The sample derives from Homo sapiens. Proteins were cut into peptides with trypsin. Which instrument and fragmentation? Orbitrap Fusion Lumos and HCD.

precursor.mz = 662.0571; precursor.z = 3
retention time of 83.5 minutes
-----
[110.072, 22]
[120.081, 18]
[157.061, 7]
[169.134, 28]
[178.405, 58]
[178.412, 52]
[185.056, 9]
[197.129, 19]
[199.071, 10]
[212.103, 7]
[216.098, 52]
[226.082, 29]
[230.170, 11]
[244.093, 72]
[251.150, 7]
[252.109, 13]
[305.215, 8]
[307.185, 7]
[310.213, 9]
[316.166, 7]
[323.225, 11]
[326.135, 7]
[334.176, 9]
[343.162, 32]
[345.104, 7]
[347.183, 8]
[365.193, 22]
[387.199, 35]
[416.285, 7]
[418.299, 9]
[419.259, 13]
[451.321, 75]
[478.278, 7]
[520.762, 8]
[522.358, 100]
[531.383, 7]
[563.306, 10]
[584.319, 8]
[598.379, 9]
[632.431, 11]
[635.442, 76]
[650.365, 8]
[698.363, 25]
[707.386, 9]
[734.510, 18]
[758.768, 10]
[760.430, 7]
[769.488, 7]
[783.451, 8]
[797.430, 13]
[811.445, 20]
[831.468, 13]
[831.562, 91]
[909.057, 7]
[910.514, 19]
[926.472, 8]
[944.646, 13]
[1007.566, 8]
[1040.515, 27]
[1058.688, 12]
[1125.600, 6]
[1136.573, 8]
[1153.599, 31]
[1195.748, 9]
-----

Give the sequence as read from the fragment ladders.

The precursor ion at m/z 662.0571 carries charge 3+, so its neutral mass is 1983.149 Da.

From the C-terminus, the y series, with water plus one proton (19.018) as its origin:
y1 451.321: +432.303 = K(+304.21)
y2 522.358: +71.037 = A
y3 635.442: +113.084 = L/I
y4 734.510: +99.068 = V
y5 831.562: +97.052 = P
y6 944.646: +113.084 = L/I
y7 1058.688: +114.042 = N
y8 1195.748: +137.060 = H
Taking the last y ion from MH+ leaves 788.41 = a stretch of undetermined residues

In the b series, reading runs from the N-terminus and begins at a proton (1.007):
b2 244.093: +243.086 = a gap (could be D + Q, or E + N, or G + W, in either order)
b3 343.162: +99.069 = V
b? 926.472: +583.310 = a stretch of undetermined residues
b? 1040.515: +114.043 = N
b? 1153.599: +113.084 = L/I

b 343.162 plus y 1195.748 differs from the neutral mass plus two protons by 446.25 = a stretch of undetermined residues

What the steps support is <gap 243.086>V<gap 446.25>HNLPVLAK(tmtpro); they leave the rest open. L is written for L/I.

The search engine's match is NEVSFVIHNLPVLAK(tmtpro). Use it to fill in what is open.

The gap of 243.086 is NE, calculated 243.086.
The gap of 446.25 is SFVI, calculated 446.253.
The whole peptide comes to 1983.148 Da, against 1983.149 measured.

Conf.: secure
Peaks accounted for:
  451.321 y1+
  522.358 y2+
  635.442 y3+
  734.510 y4+
  831.562 y5+
  416.285 y5++
  944.646 y6+
  1058.688 y7+
  1195.748 y8+
  598.379 y8++
  244.093 b2+
  343.162 b3+
  926.472 b8+
  1040.515 b9+
  520.762 b9++
  1153.599 b10+
  226.082 b2-H2O+
  326.135 b3-NH3+
  1136.573 b10-NH3+
  216.098 a2+
  1125.600 a10+
  169.134 int PV-CO
  197.129 int PV
  251.150 int IH
  252.109 int HN
  310.213 int LPV
  316.166 int VSF-H2O
  334.176 int VSF
  365.193 int IHN
  478.278 int IHNL
  110.072 Imm-H
  120.081 Imm-F
  305.215 whole tag